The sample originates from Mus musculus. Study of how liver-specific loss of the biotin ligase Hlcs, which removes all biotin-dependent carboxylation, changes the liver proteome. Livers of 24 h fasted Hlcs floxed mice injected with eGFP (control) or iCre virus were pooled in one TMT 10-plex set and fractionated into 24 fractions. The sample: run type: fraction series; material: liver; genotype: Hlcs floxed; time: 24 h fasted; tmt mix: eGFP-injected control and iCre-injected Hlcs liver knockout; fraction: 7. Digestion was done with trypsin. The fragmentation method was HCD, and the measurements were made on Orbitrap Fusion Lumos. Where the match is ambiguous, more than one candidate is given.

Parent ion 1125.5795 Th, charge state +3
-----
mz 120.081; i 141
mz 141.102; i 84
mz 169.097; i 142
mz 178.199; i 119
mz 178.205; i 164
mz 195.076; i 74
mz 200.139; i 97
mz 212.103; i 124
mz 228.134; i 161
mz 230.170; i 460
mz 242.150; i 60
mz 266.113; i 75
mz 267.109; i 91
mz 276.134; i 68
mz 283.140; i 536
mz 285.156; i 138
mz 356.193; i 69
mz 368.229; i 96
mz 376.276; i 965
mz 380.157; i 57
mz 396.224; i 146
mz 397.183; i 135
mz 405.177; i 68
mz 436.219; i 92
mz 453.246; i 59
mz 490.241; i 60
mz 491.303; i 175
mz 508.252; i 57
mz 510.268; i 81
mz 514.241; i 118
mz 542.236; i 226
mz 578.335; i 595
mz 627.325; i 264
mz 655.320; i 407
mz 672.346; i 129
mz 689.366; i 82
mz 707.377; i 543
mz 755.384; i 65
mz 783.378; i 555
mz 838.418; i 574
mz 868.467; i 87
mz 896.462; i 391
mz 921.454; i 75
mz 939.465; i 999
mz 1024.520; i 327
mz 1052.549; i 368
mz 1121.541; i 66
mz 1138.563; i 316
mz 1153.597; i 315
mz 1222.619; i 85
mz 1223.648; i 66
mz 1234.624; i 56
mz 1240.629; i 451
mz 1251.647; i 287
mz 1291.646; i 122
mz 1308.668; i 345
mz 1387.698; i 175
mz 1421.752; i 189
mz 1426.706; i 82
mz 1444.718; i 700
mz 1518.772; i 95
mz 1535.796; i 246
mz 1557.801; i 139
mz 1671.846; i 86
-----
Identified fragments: y6 (939.465), y1 (376.276), y11 (1444.718), y3 (578.335), y5 (838.418), b6 (783.378), y4 (707.377), int NPA (283.140), cleaved tag (230.170), y9 (1240.629), b5 (655.320), b7 (896.462), y7 (1052.549), b11 (1308.668), b8 (1024.520), b9 (1138.563), y8 (1153.597), b10 (1251.647), a5 (627.325), b13 (1535.796), b4 (542.236), b12 (1421.752), y2 (491.303), y10 (1387.698), int NL (228.134), int INPA (396.224), int PA (169.097), imm(F) (120.081), y12 (1557.801), int NLG (285.156), int NPAN (397.183), int NP (212.103), b11-NH3 (1291.646), a4 (514.241), int NL-CO (200.139), b13-NH3 (1518.772), int EH (267.109), a7 (868.467), y13 (1671.846), y9-H2O (1222.619), int PA-CO (141.102), y11-H2O (1426.706), y4-H2O (689.366), y6-H2O (921.454), int LQN (356.193), b2 (276.134), b3 (405.177), b9-NH3 (1121.541), a10 (1223.648), a6 (755.384), int LQ (242.150), int PANIG (453.246), int QEHL (508.252), b10-NH3 (1234.624)
Possible peptides:
* FQEHLQLQNLGINPANIGFSTLTMESDK[+229.1629] 99%
Mods: a TMT 6/10/11-plex tag on K28
Calculated mass: 3373.7179 Da
Intensity explained: 93%
Bond coverage: 25 of 27